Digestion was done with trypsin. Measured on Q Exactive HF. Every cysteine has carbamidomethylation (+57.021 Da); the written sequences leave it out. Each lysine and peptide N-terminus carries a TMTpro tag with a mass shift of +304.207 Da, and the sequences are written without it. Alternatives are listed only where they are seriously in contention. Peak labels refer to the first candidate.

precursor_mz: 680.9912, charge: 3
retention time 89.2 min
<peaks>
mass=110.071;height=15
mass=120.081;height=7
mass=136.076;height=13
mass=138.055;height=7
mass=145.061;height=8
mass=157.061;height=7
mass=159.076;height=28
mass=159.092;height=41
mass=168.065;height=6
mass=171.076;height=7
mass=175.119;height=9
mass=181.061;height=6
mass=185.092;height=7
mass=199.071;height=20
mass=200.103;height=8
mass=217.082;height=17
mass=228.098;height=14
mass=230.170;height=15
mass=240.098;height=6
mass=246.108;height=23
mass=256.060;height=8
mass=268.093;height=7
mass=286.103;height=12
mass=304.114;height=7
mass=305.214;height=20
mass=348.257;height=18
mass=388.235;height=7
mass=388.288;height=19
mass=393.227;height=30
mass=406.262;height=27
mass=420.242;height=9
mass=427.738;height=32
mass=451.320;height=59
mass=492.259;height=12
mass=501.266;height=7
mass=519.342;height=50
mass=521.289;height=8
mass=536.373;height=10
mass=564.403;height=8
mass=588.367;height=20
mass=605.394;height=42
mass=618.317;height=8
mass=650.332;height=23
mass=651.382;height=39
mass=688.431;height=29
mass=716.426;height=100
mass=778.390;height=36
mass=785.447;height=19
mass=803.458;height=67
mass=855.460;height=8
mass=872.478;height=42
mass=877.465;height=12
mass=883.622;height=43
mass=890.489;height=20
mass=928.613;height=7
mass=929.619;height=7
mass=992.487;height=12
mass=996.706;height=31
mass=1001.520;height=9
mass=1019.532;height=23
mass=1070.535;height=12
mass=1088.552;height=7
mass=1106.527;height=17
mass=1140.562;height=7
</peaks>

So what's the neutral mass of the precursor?
Result 2039.952 Da; calc: (m/z − 1.00728) × 3.

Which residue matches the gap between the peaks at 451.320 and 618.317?
Taking the difference yields 166.997, in agreement with serine (S) with phosphorylation, residue mass 166.998.

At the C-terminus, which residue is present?
Lysine (K).

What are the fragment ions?
451.320 = y1 +K, 618.317 = y2 +S[Phospho], 420.242 = b1 +D, 521.289 = b2 +T, 650.332 = b3 +E, 778.390 = b4 +Q, 877.465 = b5 +V, 992.487 = b6 +D, 1106.527 = b7 +N, 651.382 = y3-H3PO4, 159.092 = imm(W), 305.214 = tag ion

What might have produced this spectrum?
  DTEQVDNWMS[Phospho]K [0.99]

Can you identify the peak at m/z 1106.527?
The peak at m/z 1106.527 is assigned to b7, which represents the first 7 residues (DTEQVDN), charge 1+.

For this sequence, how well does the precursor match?
Theoretical m/z = 680.9913, thus error = -0.1 ppm.

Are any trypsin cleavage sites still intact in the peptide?
No, none.